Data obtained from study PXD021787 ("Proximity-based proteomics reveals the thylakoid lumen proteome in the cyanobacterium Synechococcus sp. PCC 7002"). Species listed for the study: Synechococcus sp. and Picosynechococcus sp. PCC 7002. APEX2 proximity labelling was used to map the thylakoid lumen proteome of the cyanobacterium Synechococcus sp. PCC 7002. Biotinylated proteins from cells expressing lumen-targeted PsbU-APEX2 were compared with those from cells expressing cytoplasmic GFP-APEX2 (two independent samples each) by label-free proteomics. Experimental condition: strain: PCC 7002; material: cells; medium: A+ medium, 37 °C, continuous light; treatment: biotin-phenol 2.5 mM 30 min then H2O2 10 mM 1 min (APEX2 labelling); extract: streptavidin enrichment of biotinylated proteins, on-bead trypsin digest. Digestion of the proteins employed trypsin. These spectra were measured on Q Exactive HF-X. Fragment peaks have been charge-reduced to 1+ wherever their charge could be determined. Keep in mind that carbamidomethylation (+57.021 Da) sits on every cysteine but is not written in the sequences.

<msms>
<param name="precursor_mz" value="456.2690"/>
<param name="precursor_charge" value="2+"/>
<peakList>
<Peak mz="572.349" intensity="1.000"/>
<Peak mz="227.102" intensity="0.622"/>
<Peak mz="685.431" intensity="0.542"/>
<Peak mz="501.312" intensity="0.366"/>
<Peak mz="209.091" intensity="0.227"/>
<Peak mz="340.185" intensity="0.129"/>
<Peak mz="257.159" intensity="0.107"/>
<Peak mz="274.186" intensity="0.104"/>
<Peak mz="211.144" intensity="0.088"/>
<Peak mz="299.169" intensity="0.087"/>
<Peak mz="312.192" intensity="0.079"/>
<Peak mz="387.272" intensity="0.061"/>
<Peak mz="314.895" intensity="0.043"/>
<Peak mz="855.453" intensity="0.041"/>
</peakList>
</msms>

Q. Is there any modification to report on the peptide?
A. No.

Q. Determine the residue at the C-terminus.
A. Arginine, symbol R.

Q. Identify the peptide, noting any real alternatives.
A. PLEANLVR
Estimated probability: 0.99
Other possibilities: n/a

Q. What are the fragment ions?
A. 211.144 b2, 257.159 y2-17, 274.186 y2, 299.169 int. ANL, 312.192 a3, 340.185 b3, 387.272 y3, 501.312 y4, 572.349 y5